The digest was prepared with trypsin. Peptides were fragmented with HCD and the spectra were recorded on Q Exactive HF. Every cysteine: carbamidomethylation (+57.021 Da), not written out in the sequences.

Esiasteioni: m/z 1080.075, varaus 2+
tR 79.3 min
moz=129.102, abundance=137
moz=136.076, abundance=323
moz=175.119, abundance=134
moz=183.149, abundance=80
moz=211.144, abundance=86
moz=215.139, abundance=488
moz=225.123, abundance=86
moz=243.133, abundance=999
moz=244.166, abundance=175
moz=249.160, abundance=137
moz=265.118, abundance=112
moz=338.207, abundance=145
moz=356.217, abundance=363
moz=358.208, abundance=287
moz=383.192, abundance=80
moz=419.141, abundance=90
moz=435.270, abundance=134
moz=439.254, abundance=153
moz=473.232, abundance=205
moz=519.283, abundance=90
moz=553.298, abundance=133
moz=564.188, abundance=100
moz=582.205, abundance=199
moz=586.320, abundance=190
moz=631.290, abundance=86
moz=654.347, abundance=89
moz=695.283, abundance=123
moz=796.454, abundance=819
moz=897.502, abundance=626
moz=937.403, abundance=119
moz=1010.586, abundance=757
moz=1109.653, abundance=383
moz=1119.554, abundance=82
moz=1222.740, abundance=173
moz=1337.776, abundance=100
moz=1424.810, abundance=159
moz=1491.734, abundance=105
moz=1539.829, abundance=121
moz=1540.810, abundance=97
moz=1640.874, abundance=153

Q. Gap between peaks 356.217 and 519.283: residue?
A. Gap of 163.066 observed, consistent with residue mass 163.063 for tyrosine (Y).

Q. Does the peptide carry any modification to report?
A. Nope.

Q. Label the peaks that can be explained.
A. 129.102 [y1-H2O], 136.076 [Y immonium], 183.149 [internal PI-CO], 211.144 [internal PI], 215.139 [a2], 225.123 [b2-H2O], 243.133 [b2], 244.166 [y2], 265.118 [internal YT], 338.207 [b3-H2O], 356.217 [b3], 358.208 [y3], 419.141 [internal TDSD], 439.254 [internal PIID], 473.232 [y4], 519.283 [b4], 553.298 [internal PIIDN], 586.320 [y5], 796.454 [y7], 897.502 [y8], 1010.586 [y9], 1109.653 [y10], 1222.740 [y11], 1337.776 [y12], 1424.810 [y13], 1539.829 [y14], 1640.874 [y15]

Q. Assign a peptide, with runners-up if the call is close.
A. ELIYTDSDLVITPIIDNPK (99%)

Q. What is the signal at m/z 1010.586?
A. At m/z 1010.586: y9, corresponding to the last 9 residues (ITPIIDNPK), charge 1+.

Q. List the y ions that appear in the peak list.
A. y2, y3, y4, y5, y7, y8, y9, y10, y11, y12, y13, y14 and y15.

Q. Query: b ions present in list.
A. b2, b3 and b4.